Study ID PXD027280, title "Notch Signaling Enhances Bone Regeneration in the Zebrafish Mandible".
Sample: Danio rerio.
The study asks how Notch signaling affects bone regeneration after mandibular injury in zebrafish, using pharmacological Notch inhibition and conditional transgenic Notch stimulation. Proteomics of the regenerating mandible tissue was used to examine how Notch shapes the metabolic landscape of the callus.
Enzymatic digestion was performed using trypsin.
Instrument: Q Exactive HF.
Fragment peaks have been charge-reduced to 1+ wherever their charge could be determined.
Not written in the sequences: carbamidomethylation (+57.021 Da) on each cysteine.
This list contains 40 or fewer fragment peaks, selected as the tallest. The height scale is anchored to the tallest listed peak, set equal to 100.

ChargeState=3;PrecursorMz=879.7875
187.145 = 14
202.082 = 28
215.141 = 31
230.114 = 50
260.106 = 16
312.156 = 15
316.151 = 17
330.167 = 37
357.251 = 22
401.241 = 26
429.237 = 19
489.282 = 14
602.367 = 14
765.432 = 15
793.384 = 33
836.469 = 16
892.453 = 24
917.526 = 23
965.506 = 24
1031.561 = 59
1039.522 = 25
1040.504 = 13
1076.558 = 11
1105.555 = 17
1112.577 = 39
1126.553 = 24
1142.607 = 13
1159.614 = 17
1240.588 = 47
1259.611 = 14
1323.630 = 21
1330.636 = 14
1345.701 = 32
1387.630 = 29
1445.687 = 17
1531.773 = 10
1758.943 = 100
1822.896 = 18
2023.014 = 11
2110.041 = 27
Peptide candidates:
1) ITDVVSSLGFSWWQGGPPHTQPLK (very high)
Calculated mass: 2636.3387 Da; Precursor mass error: +0.7 ppm; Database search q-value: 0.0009; Protein's organism: Danio rerio; Observed mass: 2636.341 Da; Stretches of unproven order: I1-T2, S7-L8, G9-S11, P17-Q21, P22-K24
Fragment annotation:
- y3, 357.251
- y8, 917.526
- y10, 1031.561
- y11, 1159.614
- y12, 1345.701
- y13, 1531.773
- y16, 1822.896
- y18, 2023.014
- y19, 2110.041
- b2, 215.141
- b3, 330.167
- b4, 429.237
- y11-NH3, 1142.607
- b3-H2O, 312.156
- a2, 187.145
- a4, 401.241
- internal-TDV, 316.151